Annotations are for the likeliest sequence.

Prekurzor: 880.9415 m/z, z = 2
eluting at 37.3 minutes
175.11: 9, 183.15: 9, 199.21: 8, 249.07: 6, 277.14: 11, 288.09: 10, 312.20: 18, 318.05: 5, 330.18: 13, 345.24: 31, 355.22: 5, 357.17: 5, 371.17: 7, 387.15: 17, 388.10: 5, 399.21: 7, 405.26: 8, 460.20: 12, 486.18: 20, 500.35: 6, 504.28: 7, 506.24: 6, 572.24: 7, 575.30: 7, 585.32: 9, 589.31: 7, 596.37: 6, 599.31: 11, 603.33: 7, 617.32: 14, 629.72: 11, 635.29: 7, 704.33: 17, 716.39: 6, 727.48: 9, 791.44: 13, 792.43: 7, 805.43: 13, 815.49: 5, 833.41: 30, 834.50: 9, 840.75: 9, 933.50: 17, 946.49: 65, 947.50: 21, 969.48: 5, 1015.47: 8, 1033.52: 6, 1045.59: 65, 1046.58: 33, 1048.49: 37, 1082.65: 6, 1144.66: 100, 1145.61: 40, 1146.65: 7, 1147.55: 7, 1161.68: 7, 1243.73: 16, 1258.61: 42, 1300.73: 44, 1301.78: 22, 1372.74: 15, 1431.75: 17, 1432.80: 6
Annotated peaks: 1144.66 [y10]; 1045.59 [y9]; 946.49 [y8]; 1300.73 [y12]; 1145.61 [y10 13C]; 1046.58 [y9 13C]; 345.24 [y3]; 833.41 [y7]; 1301.78 [y12 13C]; 947.50 [y8 13C]; 312.20 [b3-H2O]; 1431.75 [y13]; 704.33 [y6]; 1243.73 [y11]; 617.32 [b6]; 330.18 [b3]; 460.20 [y4]; 599.31 [b6-H2O]; 175.11 [y1]; 834.50 [y7 13C]; 183.15 [b2-H2O]; 575.30 [y5]; 589.31 [a6]; 1432.80 [y13 13C]; 716.39 [b7]; 500.35 [b5-H2O]
Interpretation: LSEMGVVVLEEDDGIR
Confidence in the match: 99%
Could also be: none close
Elemental formula: C74H125N19O28S
Calculated monoisotopic mass: 1759.8662 Da
Precursor mass error: +1.3 ppm
Intensity explained: 62%
Bonds covered: 12 of 15

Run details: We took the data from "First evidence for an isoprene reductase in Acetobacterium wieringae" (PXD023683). Conditions of this sample: organism: enrichment culture (Acetobacterium wieringae and Comamonas sp.); material: cells; medium: H2/bicarbonate minimal medium; treatment: no isoprene; time: 10 days. The proteins were cleaved with trypsin. The fragmentation method was HCD, and the measurements were made on Orbitrap Fusion Lumos. Fragments were measured at unit resolution, so match them within 0.5 m/z.